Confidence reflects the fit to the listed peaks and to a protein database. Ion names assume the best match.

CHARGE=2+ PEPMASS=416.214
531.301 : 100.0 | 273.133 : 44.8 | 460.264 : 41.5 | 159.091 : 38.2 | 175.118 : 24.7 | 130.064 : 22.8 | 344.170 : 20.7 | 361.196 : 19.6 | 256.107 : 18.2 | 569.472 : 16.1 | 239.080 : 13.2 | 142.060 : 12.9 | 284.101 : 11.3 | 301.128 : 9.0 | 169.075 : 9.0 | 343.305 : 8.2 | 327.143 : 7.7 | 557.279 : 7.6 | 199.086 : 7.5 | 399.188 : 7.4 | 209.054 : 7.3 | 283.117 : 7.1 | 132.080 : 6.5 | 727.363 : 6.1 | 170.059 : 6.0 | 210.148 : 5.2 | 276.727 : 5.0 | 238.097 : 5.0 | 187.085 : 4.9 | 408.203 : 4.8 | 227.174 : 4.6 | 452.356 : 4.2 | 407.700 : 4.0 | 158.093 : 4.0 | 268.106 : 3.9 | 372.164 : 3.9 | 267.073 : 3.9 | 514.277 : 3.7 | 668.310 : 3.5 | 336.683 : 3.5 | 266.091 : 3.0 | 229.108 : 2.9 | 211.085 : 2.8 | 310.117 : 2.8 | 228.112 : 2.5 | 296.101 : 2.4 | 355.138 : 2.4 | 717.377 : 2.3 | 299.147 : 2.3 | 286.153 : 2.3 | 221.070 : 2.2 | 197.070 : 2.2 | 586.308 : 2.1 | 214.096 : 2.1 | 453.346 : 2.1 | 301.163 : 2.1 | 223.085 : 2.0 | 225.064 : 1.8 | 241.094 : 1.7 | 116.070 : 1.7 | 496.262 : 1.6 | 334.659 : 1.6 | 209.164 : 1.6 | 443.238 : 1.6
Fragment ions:
- y1, 175.118
- y2, 361.196
- y3, 460.264
- y4, 531.301
- y5, 717.377
- b2, 301.128
- b3, 372.164
- y1-NH3, 158.093
- y3-NH3, 443.238
- y4-NH3, 514.277
- b2-H2O, 283.117
- b2-NH3, 284.101
- b3-NH3, 355.138
- a2, 273.133
- a3, 344.170
- prec-NH3^2, 407.700
- internal-VW, 286.153
- imm W, 159.091
First choice: NWAVWR - 99%
Formula: C40H54N12O8 | Share of listed intensity explained: 58% | Species: Homo sapiens | Residues the ladder does not order: none

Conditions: Source species: Homo sapiens. Proteins were subjected to digestion with trypsin. Fragmentation = HCD.